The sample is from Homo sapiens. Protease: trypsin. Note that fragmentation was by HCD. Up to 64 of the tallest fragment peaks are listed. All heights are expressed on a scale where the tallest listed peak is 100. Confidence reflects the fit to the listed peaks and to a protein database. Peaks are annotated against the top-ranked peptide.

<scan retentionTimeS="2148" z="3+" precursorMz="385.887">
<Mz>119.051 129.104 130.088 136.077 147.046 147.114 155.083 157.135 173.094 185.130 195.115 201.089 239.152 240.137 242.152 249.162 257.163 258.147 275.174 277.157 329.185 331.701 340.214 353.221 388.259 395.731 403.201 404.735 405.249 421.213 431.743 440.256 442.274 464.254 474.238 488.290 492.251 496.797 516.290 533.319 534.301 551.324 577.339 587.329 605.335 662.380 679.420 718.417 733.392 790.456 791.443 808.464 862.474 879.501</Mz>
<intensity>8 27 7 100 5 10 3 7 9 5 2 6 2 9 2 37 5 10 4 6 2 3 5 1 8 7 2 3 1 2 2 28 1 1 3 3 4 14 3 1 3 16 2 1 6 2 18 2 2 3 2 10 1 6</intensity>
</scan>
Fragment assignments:
129.104,y1-H2O
130.088,y1-NH3
136.077,imm. Y
147.114,y1
157.135,internal LA-CO
173.094,internal AE-CO
185.130,internal LA
201.089,internal AE
242.152,internal LQ
249.162,a2
257.163,y2-H2O
258.147,y2-NH3
275.174,y2
277.157,b2
329.185,internal AEK
331.701,y5-NH3++
340.214,y5++
388.259,y3
395.731,y6-H2O++
403.201,internal EKY-H2O
404.735,y6++
421.213,internal EKY
431.743,y7-NH3++
440.256,y7++
442.274,internal LAEK
492.251,internal AEKY
496.797,y8++
534.301,y4-NH3
551.324,y4
577.339,a5
587.329,b5-H2O
605.335,b5
679.420,y5
790.456,y6-H2O
791.443,y6-NH3
808.464,y6
862.474,y7-NH3
879.501,y7
Sequences that fit:
1) YLAEKYLQK (near certain)
Elemental formula: C55H86N12O15
Intensity explained: 89%
Bond coverage: 8 of 8
Protein match: Ras-related protein Rab-23 (RAB23, Q9ULC3)
Position in protein: 164-172
Residues whose order the peaks leave open: none